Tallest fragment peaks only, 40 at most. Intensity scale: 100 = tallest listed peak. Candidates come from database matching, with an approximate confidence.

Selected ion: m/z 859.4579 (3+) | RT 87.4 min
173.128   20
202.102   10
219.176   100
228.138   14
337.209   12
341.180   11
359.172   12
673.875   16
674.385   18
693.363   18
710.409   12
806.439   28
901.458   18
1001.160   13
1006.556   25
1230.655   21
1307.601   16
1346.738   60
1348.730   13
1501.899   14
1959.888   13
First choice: VDDGVASFVLNLPSGVTVLE(cam)FNVK
Probability: 30%
Other contenders: VDDGVASFVLNLPSGVTVLEFNVK(cam), 5%
Localization is not certain.
Peak annotations for the first candidate:
  1346.738 y_12
  806.439 y_6
  1006.556 y_8
  1230.655 b_12
  693.363 y_5
  673.875 y_12++
  228.138 GVA internal

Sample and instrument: The sample was prepared from Homo sapiens. Cleaved with trypsin.